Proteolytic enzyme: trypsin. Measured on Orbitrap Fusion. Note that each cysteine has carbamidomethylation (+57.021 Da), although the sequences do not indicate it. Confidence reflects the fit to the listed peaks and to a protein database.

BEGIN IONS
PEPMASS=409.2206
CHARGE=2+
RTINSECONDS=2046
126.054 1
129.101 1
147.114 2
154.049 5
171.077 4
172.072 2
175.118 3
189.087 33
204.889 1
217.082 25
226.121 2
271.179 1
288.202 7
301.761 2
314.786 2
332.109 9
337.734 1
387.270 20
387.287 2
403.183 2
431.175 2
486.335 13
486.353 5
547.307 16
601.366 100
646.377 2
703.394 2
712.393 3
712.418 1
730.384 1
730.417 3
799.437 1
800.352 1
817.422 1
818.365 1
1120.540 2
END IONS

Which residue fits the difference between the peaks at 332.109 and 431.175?
The match is valine (V): gap 99.066, residue mass 99.068.

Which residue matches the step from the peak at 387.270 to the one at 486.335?
The observed gap, 99.065, agrees with the residue mass of valine (V), 99.068.

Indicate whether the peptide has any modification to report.
None to report.

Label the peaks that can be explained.
175.12	y1
288.20	y2
387.27	y3
486.34	y4
601.37	y5
730.42	y6
217.08	b2
332.11	b3
431.18	b4
271.18	y2-NH3
712.39	y6-H2O
189.09	a2
403.18	a4

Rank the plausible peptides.
- SEDVVLR, 0.99

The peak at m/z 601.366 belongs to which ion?
Peak at m/z 601.366, assigned y5: the last 5 residues (DVVLR), charge 1+.

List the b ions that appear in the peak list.
b2, b3 and b4.